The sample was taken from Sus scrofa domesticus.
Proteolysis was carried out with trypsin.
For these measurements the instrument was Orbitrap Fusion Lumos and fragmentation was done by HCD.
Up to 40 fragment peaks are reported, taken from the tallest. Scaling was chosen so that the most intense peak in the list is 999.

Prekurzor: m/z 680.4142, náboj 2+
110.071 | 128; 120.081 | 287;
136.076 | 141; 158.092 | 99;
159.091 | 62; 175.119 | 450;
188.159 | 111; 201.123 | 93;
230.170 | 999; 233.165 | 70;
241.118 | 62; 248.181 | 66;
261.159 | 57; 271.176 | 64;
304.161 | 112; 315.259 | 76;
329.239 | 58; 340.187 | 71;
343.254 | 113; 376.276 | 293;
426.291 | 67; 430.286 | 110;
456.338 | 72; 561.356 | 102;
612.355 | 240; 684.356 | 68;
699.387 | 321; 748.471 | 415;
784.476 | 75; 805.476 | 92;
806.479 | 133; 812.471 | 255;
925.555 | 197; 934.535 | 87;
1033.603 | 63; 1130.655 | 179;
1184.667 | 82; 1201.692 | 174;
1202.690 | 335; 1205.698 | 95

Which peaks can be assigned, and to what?
Imm-F 120.08; y1-NH3 158.09; y1 175.12; tag ion 230.17; y2-NH3 271.18; b2 426.29; b4 612.36; b5 699.39; y6 748.47; a6 784.48; b6 812.47; b7 925.56; y8 934.54; y9 1033.60

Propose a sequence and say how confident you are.
* (+229.16)-PVADSILFLR, 0.99

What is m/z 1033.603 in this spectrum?
The signal at m/z 1033.603 is annotated y9: the last 9 residues (VADSILFLR), charge 1+.

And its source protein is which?
Thromboxane-A synthase (TBXAS1, P47787), residues 119 to 128; the same sequence is also encoded elsewhere (other genes: 2).

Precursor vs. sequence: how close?
The expected m/z is 680.4135, making the error +1.0 ppm.